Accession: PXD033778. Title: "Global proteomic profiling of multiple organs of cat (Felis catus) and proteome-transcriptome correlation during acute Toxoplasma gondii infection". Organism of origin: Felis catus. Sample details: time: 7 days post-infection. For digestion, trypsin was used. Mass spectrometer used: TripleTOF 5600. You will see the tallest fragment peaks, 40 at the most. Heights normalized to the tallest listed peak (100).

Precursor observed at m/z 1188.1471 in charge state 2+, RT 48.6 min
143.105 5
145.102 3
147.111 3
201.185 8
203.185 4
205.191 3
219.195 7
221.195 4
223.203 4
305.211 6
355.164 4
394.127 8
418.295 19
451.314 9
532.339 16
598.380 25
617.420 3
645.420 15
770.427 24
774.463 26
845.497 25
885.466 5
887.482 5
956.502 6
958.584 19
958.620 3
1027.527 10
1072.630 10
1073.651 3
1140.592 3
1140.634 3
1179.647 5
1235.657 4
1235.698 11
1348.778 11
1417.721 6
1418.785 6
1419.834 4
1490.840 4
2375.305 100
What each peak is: y1+ at 451.31 | y2+ at 598.38 | y4+ at 770.43 | y5+ at 885.47 | y6+ at 956.50 | y7+ at 1027.53 | y8+ at 1140.63 | y10+ at 1417.72 | b1+ at 418.30 | b2+ at 532.34 | b3+ at 645.42 | b4+ at 774.46 | b5+ at 845.50 | b6+ at 958.58 | b7+ at 1072.63 | b8+ at 1235.70 | b9+ at 1348.78 | b10+ at 1419.83 | b11+ at 1490.84 | a3+ at 617.42 | parent-NH3++ at 1179.65 | parent+ at 2375.31 | whole tag at 305.21
ID: [iTRAQ8plex]-LNLEAINYLAADGDFK[iTRAQ8plex]
Confidence in the match: firm, 99%
Monoisotopic mass: 2374.2994 Da; Error: -8.3 ppm; Explained intensity: 82%; Bonds covered: 14 of 15; Organism: Felis catus; Measured neutral mass: 2374.280 Da; Order not fixed by the main ion series: G13-D14